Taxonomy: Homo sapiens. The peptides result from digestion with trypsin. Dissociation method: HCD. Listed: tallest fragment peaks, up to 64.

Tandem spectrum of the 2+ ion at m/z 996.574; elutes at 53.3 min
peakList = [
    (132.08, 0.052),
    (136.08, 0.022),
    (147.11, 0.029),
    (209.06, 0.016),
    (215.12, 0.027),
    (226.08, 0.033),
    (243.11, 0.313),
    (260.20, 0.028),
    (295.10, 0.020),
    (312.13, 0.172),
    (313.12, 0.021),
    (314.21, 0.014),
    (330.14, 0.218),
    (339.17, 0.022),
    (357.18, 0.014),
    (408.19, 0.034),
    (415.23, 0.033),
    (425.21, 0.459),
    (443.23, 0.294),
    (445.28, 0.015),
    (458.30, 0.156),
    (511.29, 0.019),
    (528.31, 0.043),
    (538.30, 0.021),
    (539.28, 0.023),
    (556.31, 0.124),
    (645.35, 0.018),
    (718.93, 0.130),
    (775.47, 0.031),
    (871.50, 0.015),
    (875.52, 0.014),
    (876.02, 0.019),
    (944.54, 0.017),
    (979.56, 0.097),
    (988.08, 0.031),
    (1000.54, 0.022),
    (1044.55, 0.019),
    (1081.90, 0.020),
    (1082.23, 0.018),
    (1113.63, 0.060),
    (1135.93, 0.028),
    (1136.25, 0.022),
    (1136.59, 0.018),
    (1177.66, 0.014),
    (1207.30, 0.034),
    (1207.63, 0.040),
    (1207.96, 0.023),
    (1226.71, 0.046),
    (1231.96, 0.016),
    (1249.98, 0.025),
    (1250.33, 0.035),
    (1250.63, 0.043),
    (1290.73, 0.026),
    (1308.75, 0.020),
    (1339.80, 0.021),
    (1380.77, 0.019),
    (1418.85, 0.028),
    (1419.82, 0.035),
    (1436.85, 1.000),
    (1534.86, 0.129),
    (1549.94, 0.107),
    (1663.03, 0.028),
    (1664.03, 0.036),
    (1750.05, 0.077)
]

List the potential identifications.
NQSLIPLLLEARADPTIK (confidence 99%)

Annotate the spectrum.
y1 = 147.11, a2 = 215.12, b2-NH3 = 226.08, b2 = 243.11, y2 = 260.20, b3-H2O = 312.13, b3-NH3 = 313.12, internal-SLI = 314.21, b3 = 330.14, a4 = 415.23, b4-H2O = 425.21, b4 = 443.23, y4 = 458.30, a5 = 528.31, b5-H2O = 538.30, b5-NH3 = 539.28, b5 = 556.31, y13(2+) = 718.93, y14(2+) = 775.47, y8 = 871.50, y16(2+) = 875.52, y16(2+)+i = 876.02, y9 = 1000.54, y10 = 1113.63, y11 = 1226.71, y12 = 1339.80, y13 = 1436.85, b14 = 1534.86, y14 = 1549.94, y16 = 1750.05

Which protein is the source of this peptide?
Ankyrin repeat domain-containing protein 22 (ANKRD22, Q5VYY1), residues 147 to 164.

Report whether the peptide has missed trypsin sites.
1, located after R12.

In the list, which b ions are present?
b2, b3, b4, b5 and b14.